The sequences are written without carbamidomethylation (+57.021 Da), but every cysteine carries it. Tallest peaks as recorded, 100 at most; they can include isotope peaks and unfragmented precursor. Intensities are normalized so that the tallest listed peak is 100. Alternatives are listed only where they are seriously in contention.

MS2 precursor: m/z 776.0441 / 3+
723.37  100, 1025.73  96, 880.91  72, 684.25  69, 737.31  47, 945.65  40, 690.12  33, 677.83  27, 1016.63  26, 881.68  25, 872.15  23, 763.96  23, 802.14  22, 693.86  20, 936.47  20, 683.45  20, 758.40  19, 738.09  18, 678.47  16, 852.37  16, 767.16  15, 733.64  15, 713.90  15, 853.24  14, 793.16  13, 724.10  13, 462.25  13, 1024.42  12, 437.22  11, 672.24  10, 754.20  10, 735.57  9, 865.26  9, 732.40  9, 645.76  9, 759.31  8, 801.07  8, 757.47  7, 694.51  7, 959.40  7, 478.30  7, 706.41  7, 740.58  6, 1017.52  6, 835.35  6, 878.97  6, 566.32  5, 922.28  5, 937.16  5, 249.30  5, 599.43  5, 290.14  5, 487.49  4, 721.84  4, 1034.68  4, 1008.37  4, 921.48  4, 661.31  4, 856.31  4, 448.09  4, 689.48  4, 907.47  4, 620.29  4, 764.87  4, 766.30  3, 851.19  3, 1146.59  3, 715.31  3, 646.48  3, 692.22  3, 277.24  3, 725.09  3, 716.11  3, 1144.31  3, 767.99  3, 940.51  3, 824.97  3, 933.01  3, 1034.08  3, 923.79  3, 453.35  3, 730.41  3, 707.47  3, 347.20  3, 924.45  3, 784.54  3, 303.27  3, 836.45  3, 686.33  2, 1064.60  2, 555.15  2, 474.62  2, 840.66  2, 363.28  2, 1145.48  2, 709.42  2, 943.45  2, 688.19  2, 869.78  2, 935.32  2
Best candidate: YLCEGTESPYQTGQLHPAIR[Label:13C(6)] - 99%
PTMs: a heavy SILAC label on R20; Monoisotopic mass: 2325.1155 Da; Share of listed intensity explained: 45%; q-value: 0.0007; From protein: Receptor-type tyrosine-protein phosphatase kappa (Ptprk, P35822); Location: 861-880; Observed mass: 2325.110 Da; Order not fixed by the main ion series: Y1-L2, Y10-G13, Q14-L15, P17-R20
Interpreted peaks: 462.25 [y4], 599.43 [y5], 840.66 [y7], 645.76 [y11++], 693.86 [y12++], 737.31 [y13++], 802.14 [y14++], 852.37 [y15++], 880.91 [y16++], 945.65 [y17++], 1025.73 [y18++], 684.25 [y18+++], 437.22 [b3], 566.32 [b4], 940.51 [b8], 793.16 [y14-H2O++], 872.15 [y16-H2O++], 936.47 [y17-H2O++], 835.35 [b7-H2O], 1016.63 [y18-H2O++ or b18++], 836.45 [b7-H2O isotope]

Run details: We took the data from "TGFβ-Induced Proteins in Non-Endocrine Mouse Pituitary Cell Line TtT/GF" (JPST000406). This sample is of Mus musculus origin. The peptides come from proteins digested with trypsin. The measurements were made on LTQ Orbitrap. Fragment tolerance: 0.5 m/z.